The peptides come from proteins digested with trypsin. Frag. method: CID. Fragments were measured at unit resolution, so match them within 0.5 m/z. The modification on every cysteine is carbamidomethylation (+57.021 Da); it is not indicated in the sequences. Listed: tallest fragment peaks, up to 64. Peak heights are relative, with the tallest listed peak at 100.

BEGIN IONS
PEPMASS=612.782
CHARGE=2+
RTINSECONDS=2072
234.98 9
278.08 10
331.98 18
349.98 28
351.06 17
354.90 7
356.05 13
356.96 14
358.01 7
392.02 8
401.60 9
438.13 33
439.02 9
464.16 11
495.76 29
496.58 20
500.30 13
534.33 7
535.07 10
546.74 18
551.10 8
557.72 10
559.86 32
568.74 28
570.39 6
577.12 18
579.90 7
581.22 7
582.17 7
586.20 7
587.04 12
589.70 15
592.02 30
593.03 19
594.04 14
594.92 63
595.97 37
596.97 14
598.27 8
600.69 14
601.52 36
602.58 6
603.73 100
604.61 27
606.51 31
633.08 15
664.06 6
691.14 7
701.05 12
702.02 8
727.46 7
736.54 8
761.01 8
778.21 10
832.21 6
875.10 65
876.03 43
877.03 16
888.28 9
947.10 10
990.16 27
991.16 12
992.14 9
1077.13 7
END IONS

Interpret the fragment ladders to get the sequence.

The neutral mass of the precursor (m/z 612.782, 2+) is 1223.549 Da.

y series, C-terminal end first, starting from the mass of water plus a proton (19.018):
y2 278.08: +259.06 = possibly C(+57.02) + V, or K/Q + M
y ion 464.16: +186.08 = possibly W, or A + D, or E + G, or S + V
y ion 592.02: +127.86 = K/Q
y ion 691.14: +99.12 = V
y ion 778.21: +87.07 = S
y ion 875.10: +96.89 = P
y ion 990.16: +115.06 = D
y ion 1077.13: +86.97 = S
Intact peptide (MH+) less the final y ion: 147.43 = F

Start at 1.007 (a proton) and follow the b series from the N-terminus:
b2 234.98: +233.97 = possibly A + Y, or F + S, or H + P, or M(+15.99) + S
b3 349.98: +115.00 = D
b ion 633.08: +283.10 = possibly P + W
b ion 832.21: +199.13 = possibly A + K/Q
b ion 947.10: +114.89 = D
From: last b ion; to: whole peptide (MH+ - H2O); difference: 259.45 = possibly C(+57.02) + V, or K/Q + M

The complement of y 464.16 lies 70.81 from b 832.21: A

From these steps alone: FSDPSV(K/Q)AD[gap 259.06].

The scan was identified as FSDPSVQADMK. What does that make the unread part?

- MK: calculated 259.135, observed 259.06
Total: 1223.549 Da calculated, 1223.549 Da from the precursor.

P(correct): 0.99
Marked peaks: 234.98 b2, 278.08 y2, 331.98 b3-H2O, 349.98 b3, 438.13 y8 2+, 464.16 y4, 495.76 y9 2+, 592.02 y5, 603.73 parent-H2O 2+, 633.08 b6, 691.14 y6, 778.21 y7, 832.21 b8, 875.10 y8, 876.03 y8 isotope, 947.10 b9, 990.16 y9, 991.16 y9 isotope, 1077.13 y10